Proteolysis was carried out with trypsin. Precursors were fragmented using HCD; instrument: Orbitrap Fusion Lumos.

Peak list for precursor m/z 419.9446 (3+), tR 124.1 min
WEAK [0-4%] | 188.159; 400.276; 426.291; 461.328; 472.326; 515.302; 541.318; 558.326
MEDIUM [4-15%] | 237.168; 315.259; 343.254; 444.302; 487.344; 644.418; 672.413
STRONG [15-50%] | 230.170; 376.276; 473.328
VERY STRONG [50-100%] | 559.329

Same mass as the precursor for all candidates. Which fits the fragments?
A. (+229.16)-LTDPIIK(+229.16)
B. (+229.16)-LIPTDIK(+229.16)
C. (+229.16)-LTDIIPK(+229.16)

Final answer: C, (+229.16)-LTDIIPK(+229.16). The b and y ion matches total 4 for A, 2 for B and 7 for C.

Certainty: near certain, 98%
Peak annotations: 230.17 -> cleaved tag; 237.17 -> y2++; 315.26 -> a1+; 343.25 -> b1+; 376.28 -> y1+; 426.29 -> b2-H2O+; 444.30 -> b2+; 473.33 -> y2+; 541.32 -> b3-H2O+; 559.33 -> b3+; 644.42 -> a4+; 672.41 -> b4+